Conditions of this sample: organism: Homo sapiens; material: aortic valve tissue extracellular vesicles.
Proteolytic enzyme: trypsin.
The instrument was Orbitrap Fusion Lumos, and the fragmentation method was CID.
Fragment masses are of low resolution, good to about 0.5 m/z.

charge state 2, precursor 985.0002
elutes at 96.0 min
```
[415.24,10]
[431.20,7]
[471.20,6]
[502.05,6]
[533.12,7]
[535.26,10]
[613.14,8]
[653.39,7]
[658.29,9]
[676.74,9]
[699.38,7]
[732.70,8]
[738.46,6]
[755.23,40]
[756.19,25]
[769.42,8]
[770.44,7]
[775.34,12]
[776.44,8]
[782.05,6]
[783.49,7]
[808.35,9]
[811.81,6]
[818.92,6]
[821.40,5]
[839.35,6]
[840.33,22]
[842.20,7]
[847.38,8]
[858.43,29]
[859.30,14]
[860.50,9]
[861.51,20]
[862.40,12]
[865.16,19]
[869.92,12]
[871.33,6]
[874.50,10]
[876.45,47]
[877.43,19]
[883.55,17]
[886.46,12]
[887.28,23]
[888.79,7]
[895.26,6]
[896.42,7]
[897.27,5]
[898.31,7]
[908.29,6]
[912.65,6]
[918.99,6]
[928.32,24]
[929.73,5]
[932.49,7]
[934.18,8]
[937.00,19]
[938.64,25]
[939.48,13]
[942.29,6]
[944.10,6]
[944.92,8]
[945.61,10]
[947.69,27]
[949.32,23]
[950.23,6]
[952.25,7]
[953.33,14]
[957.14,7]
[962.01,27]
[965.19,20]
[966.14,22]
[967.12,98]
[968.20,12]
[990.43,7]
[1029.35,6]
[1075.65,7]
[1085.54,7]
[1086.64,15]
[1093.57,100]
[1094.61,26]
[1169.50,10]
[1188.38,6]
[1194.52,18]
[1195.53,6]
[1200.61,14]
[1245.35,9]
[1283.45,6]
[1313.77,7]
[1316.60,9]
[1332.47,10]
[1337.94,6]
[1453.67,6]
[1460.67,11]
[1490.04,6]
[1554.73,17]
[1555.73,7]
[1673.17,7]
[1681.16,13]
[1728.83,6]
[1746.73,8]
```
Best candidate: STLITDGSTPINLFNTAFG, almost certain, 99%
PTMs: none
Formula: C88H137N21O30
Explained intensity: 30%
Backbone bonds with an ion: 8 of 18
Protein: Major vault protein (MVP, Q14764)
Location: 829-847
Specificity: one end was not made by the enzyme
Fragment ions:
b4 415.24
y7 769.42
b8 775.34
b9-H2O 858.43
b9-H2O+i 859.30
b9 876.45
b9+i 877.43
y8 883.55
y10-H2O 1075.65
b11 1086.64
y10 1093.57
y10+i 1094.61
y11 1194.52
y11+i 1195.53
b12 1200.61
b13 1313.77
y14 1453.67
b14 1460.67
y15 1554.73
y15+i 1555.73
b17-H2O 1728.83